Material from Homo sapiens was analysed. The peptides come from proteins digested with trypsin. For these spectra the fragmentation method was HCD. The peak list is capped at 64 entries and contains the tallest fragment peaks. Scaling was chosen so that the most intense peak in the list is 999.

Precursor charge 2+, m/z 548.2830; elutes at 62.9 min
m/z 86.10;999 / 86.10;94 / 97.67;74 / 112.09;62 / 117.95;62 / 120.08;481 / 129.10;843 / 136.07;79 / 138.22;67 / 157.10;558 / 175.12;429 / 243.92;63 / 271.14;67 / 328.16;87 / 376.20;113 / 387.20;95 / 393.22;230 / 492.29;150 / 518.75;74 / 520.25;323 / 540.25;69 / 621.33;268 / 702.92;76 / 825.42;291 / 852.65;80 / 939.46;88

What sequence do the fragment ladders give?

The 2+ precursor at m/z 548.2830 corresponds to a neutral mass of 1094.551 Da.

For the y series, read from the C-terminus and start from water plus a proton (19.018):
y1 175.12: +156.10 = R
y3 393.22: +218.10 = tentatively A + F, order unknown
y4 492.29: +99.07 = V
y5 621.33: +129.04 = E
y7 825.42: +204.09 = tentatively F + G, order unknown
y8 939.46: +114.04 = N
Beyond the last y ion, up to the whole peptide (MH+): 156.10 = tentatively R, or G + V, order unknown

For the b series, read from the N-terminus and start from a proton (1.007):
b(n) 157.10: +156.09 = tentatively R, or G + V, order unknown
b(n) 271.14: +114.04 = N
b(n) 328.16: +57.02 = G

The complement of y 621.33 lies 147.08 from b 328.16: F

Putting the steps together: {156.09}NGFEV{218.10}R. This is not a full sequence.

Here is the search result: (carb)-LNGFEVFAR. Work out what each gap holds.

Gap 156.09 -> (carb)-L (156.090)
Gap 218.10 -> FA (218.106)
The peptide's calculated mass is 1094.551 Da.

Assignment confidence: very high
Peak annotations:
| m/z | ion |
|---|---|
| 86.10 | L/I immonium |
| 112.09 | R-NH3 immonium |
| 120.08 | F immonium |
| 129.10 | a1 |
| 157.10 | b1 |
| 175.12 | y1 |
| 271.14 | b2 |
| 328.16 | b3 |
| 376.20 | y3-NH3 |
| 393.22 | y3 |
| 492.29 | y4 |
| 621.33 | y5 |
| 825.42 | y7 |
| 939.46 | y8 |